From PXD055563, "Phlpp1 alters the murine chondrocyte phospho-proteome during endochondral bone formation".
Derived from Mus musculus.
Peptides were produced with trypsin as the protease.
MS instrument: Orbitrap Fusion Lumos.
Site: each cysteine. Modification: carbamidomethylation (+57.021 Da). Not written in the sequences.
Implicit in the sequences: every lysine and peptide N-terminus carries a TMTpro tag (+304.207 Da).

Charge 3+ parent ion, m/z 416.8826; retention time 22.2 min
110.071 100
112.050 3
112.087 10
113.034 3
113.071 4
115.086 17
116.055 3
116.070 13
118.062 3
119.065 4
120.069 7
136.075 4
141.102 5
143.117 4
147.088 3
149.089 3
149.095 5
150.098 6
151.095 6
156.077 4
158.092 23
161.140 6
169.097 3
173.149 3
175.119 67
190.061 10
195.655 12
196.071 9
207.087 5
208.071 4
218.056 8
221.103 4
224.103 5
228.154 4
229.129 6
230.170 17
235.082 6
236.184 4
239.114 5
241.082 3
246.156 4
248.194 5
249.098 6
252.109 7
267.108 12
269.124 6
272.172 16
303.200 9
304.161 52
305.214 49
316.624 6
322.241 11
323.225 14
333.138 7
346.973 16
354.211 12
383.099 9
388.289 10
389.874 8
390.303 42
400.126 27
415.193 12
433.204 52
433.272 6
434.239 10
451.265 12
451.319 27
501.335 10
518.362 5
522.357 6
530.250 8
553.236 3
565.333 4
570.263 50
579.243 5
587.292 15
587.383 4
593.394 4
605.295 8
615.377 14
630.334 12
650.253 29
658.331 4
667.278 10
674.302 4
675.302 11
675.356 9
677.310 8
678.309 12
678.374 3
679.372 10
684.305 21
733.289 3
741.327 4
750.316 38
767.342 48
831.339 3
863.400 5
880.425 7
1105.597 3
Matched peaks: [(110.071, "imm. H"), (112.087, "imm. R-NH3"), (158.092, "y(1)-NH3"), (175.119, "y(1)"), (304.161, "y(2)"), (305.214, "intact tag"), (390.303, "a(1)"), (415.193, "y(3)-H2O"), (433.204, "y(3)"), (501.335, "b(2)-CH4SO"), (553.236, "y(4)-NH3"), (565.333, "b(2)"), (570.263, "y(4)"), (615.377, "b(3)-CH4SO"), (667.278, "y(5)-NH3"), (679.372, "b(3)"), (684.305, "y(5)"), (767.342, "y(6)-CH4SO"), (831.339, "y(6)")]
Candidate: IM(+15.99)NHEER
Reliability: secure, 99%
Runners-up: n/a
Formula: C45[13C]7H86N14[15N]2O17S | From protein: Serine/threonine-protein kinase MRCK beta (Cdc42bpb, Q7TT50) | Neutral mass: 1247.626 Da | Order not fixed by the main ion series: none